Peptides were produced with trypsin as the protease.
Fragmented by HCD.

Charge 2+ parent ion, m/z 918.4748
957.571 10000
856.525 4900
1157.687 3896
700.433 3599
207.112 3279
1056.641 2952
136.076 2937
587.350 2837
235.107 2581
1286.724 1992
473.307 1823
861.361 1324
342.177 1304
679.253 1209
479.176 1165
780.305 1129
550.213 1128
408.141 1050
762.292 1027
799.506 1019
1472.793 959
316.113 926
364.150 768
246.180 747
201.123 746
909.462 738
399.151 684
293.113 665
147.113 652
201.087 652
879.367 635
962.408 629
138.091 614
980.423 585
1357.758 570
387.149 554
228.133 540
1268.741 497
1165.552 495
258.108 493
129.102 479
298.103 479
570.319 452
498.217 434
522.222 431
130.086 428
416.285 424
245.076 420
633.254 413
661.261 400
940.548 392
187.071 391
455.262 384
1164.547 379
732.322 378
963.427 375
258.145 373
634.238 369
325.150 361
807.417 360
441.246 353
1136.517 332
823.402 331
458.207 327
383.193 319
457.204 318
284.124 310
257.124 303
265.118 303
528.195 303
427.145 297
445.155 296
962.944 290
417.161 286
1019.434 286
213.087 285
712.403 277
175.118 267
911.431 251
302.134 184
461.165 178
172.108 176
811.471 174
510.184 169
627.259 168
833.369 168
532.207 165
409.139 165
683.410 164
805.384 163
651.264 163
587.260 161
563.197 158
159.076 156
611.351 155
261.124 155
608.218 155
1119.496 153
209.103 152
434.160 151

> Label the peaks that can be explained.
147.11 [y1 +K]; 246.18 [y2 +V]; 416.29 [y3 +K[+42.0106]]; 473.31 [y4 +G]; 587.35 [y5 +N]; 700.43 [y6 +I]; 799.51 [y7 +V]; 856.53 [y8 +G]; 957.57 [y9 +T]; 1056.64 [y10 +V]; 1157.69 [y11 +T]; 1286.72 [y12 +E]; 1357.76 [y13 +A]; 1472.79 [y14 +D]; 235.11 [b2 +AY]; 364.15 [b3 +E]; 479.18 [b4 +D]; 550.21 [b5 +A]; 679.25 [b6 +E]; 780.31 [b7 +T]; 879.37 [b8 +V]; 980.42 [b9 +T]; 1136.52 [b11 +GV]; 129.10 [y1-H2O]; 130.09 [y1-NH3]; 570.32 [y5-NH3]; 683.41 [y6-NH3]; 940.55 [y9-NH3]; 461.17 [b4-H2O]; 532.21 [b5-H2O]; 762.29 [b7-H2O]; 861.36 [b8-H2O]; 962.41 [b9-H2O]; 1019.43 [b10-H2O]; 207.11 [a2]; 522.22 [a5]; 651.26 [a6]; 909.46 [prec-H2O²⁺]; 159.08 [internal TG]; 187.07 [internal DA]; 201.09 [internal AE]; 201.12 [internal TV]; 228.13 [internal IN]; 245.08 [internal ED]; 258.15 [internal VTG]; 265.12 [internal YE-CO]; 284.12 [internal AET-H2O]; 293.11 [internal YE]; 298.10 [internal EDA-H2O]; 302.13 [internal AET]; 316.11 [internal EDA]; 342.18 [internal NGK[+42.0106]]; 408.14 [internal YED]; 417.16 [internal DAET]; 441.25 [internal NGK[+42.0106]V]; 445.16 [internal EDAE]; 455.26 [internal INGK[+42.0106]]; 136.08 [imm(Y)]

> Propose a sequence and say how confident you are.
AYEDAETVTGVINGK[+42.0106]VK
Assignment confidence: high

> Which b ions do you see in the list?
b2, b3, b4, b5, b6, b7, b8, b9 and b11.